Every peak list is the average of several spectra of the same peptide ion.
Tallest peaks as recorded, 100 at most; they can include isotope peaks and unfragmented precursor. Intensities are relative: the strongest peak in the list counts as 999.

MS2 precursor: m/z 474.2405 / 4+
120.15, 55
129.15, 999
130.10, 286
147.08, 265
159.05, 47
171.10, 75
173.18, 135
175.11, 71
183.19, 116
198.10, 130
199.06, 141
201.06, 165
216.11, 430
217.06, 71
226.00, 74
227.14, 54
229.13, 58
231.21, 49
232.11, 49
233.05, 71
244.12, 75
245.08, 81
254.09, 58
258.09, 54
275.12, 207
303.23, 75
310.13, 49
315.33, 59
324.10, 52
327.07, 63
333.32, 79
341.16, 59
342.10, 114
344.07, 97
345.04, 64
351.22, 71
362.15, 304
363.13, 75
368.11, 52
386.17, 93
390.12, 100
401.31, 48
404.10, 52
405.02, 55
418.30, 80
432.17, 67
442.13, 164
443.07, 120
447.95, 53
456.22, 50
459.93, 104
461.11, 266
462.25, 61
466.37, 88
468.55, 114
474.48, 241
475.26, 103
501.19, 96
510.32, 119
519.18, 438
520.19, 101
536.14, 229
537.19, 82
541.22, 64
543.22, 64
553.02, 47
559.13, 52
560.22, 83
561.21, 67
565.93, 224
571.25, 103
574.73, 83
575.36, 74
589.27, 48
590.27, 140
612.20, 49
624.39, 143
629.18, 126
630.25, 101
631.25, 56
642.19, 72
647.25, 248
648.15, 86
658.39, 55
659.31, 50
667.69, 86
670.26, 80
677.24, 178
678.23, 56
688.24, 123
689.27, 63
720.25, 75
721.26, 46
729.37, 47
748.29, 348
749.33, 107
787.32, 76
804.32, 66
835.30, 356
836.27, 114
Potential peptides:
- KSSTDQVESKDEVVSKQ: 99%
PTMs: none | Elemental formula: C77H132N22O33 | Bond coverage: 13 of 16 | Order taken from the database: K1-S2, S9-K10, D11-E12
Labelled peaks: y1 147.08; y2 275.12; y3 362.15; y4 461.11; y5 560.22; y7 804.32; y9^2 510.32; y10^2 574.73; y11^2 624.39; y12^2 688.24; b2 216.11; b3 303.23; b4 404.10; b5 519.18; b6 647.25; b12^2 667.69; y2-NH3 258.09; y5-NH3 543.22; b2-H2O 198.10; b2-NH3 199.06; b4-H2O 386.17; b5-H2O or y9-H2O^2 501.19; y3 isotope 363.13; y4 isotope 462.25; b5 isotope 520.19; b6 isotope 648.15

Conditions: Sample origin: Zea mays. Spectra were acquired by HCD fragmentation. Fragments were measured at unit resolution, so match them within 0.5 m/z.